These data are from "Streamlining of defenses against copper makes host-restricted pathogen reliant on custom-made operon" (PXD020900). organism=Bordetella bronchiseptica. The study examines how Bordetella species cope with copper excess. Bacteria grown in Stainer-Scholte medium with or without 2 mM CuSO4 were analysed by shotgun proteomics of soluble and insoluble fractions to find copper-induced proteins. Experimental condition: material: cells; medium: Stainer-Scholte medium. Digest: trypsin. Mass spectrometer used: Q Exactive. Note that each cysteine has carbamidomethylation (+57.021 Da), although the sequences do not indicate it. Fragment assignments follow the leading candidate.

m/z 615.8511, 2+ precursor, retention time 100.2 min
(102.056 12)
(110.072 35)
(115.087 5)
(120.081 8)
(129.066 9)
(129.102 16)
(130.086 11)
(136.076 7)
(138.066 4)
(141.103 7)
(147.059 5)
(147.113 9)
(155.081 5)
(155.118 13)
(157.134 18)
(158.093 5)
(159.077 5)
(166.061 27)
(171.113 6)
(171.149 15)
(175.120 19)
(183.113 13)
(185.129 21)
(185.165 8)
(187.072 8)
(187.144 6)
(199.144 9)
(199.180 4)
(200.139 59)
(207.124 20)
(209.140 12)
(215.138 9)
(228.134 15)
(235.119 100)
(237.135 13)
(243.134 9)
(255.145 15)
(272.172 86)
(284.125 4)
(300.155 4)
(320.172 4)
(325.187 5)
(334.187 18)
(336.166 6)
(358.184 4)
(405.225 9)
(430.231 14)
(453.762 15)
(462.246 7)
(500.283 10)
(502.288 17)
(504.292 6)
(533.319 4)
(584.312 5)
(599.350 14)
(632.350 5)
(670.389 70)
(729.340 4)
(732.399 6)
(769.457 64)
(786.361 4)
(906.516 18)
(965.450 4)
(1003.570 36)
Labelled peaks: 102.056 imm(E); 110.072 imm(H); 158.093 y1-NH3; 171.113 internal VA; 171.149 internal VV-CO; 175.120 y1; 199.144 internal VV; 200.139 a2; 207.124 internal PH-CO; 209.140 internal HV-CO; 228.134 b2; 235.119 internal PH; 237.135 internal HV; 255.145 y2-NH3; 272.172 y2; 325.187 b3; 334.187 internal PHV; 405.225 internal PHVA; 453.762 y8++; 462.246 b4; 500.283 y4; 502.288 y9++; 504.292 internal PHVAV; 599.350 y5; 632.350 b6; 670.389 y6; 769.457 y7; 906.516 y8; 1003.570 y9
Rank 1: NLPHVAVVEPR (99%)
PTMs: none; Theoretical neutral mass: 1229.6881 Da; Explained intensity: 71%; Bond coverage: 8 of 10; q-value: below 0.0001; Source protein: Large ribosomal subunit protein uL4 (rplD, Q7WRC4); Residues: 167-177; Organism: Bordetella bronchiseptica; Order not shown by the fragments: N1-L2, V8-E9